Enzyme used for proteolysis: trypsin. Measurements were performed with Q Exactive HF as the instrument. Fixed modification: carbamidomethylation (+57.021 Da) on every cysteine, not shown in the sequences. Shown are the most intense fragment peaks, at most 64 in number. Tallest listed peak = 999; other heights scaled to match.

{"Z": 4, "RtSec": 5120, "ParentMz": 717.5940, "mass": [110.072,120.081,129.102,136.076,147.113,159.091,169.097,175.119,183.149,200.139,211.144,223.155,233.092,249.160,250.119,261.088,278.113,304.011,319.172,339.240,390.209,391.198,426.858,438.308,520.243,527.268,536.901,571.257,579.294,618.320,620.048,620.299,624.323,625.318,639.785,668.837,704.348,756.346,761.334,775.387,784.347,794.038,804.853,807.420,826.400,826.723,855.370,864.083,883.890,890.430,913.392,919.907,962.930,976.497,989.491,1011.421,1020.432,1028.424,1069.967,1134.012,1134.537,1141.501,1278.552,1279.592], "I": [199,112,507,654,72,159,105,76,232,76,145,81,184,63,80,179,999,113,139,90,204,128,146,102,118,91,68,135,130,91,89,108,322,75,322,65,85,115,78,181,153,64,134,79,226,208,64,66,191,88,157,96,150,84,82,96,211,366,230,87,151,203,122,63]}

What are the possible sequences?
YNLPLKVDSAGTSGWHIDECPHAGSR
Estimated confidence: near certain, 99%

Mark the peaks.
175.119 y1
319.172 y3
390.209 y4
527.268 y5
624.323 y6
784.347 y7
913.392 y8
1028.424 y9
1141.501 y10
571.257 y10++
1278.552 y11
639.785 y11++
426.858 y11+++
761.334 y13++
804.853 y14++
536.901 y14+++
855.370 y15++
883.890 y16++
962.930 y18++
1020.432 y19++
1069.967 y20++
1134.012 y21++
756.346 y21+++
794.038 y22+++
826.400 y23+++
620.048 y23++++
864.083 y24+++
278.113 b2
391.198 b3
826.723 b22+++
1011.421 y19-H2O++
261.088 b2-NH3
250.119 a2
183.149 LP-CO internal
211.144 LP internal
339.240 PLK internal
438.308 PLKV internal
110.072 H immonium
136.076 Y immonium
159.091 W immonium
620.299 y23++++ iso1